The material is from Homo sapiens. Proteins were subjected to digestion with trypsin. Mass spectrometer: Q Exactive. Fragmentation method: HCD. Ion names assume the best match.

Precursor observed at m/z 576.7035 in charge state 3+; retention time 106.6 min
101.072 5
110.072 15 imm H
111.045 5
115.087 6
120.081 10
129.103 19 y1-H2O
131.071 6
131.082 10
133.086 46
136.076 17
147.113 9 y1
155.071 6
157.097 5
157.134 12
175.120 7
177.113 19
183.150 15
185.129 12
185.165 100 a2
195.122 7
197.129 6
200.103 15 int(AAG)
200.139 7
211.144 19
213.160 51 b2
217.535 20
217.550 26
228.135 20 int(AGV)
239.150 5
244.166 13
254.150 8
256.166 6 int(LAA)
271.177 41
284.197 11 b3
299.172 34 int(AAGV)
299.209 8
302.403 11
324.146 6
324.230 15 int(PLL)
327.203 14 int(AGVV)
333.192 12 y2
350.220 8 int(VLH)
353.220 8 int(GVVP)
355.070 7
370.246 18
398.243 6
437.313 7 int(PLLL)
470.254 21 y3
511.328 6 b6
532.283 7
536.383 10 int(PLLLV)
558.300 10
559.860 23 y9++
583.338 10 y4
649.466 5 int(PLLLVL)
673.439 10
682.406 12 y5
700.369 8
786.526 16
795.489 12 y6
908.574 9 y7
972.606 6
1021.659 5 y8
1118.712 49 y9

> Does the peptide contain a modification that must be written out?
No modifications to list.

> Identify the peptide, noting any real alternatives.
VLAAGVVPLLLVLHWK - 99%

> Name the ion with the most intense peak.
m/z 185.165 represents a2, namely the first 2 residues (VL), charge 1+, minus CO.

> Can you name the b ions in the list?
b2, b3 and b6.

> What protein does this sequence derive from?
Leukemia inhibitory factor (LIF, P15018), residues 3 to 18.

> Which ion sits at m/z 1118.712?
For m/z 1118.712, the assignment is y9: the last 9 residues (PLLLVLHWK), charge 1+.